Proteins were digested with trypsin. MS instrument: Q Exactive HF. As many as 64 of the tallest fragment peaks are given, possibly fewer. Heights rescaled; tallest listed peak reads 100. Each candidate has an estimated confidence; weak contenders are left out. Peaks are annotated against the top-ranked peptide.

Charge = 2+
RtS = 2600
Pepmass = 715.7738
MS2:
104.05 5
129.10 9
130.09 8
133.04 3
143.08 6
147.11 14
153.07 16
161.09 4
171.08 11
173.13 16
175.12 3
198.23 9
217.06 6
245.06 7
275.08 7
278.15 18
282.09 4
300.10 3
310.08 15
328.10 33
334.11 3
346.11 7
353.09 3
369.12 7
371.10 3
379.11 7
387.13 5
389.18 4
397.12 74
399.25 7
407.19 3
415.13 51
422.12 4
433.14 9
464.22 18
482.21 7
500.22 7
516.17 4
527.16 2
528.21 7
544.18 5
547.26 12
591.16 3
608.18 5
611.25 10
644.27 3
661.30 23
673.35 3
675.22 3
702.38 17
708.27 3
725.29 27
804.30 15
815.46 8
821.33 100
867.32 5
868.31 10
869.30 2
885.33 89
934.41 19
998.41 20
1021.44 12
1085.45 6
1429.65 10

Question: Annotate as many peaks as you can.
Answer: [(147.11, "y1"), (278.15, "y2"), (407.19, "y3"), (464.22, "y4"), (611.25, "y5"), (725.29, "y6"), (885.33, "y7"), (998.41, "y8"), (1085.45, "y9"), (644.27, "y11^2"), (245.06, "b2"), (346.11, "b3"), (433.14, "b4"), (129.10, "y1-18"), (130.09, "y1-17"), (389.18, "y3-18"), (547.26, "y5-64"), (661.30, "y6-64"), (708.27, "y6-17"), (821.33, "y7-64"), (867.32, "y7-18"), (868.31, "y7-17"), (934.41, "y8-64"), (1021.44, "y9-64"), (328.10, "b3-18"), (415.13, "b4-18"), (528.21, "b5-18"), (217.06, "a2"), (275.08, "internal C[Carbamidomethyl]N"), (334.11, "internal M[Oxidation]GE"), (422.12, "internal C[Carbamidomethyl]NM[Oxidation]"), (104.05, "imm M"), (133.04, "imm C(cam)")]

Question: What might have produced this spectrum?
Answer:
1. C[Pyro-carbamidomethyl]TTSIC[Carbamidomethyl]NM[Oxidation]GEMK 90%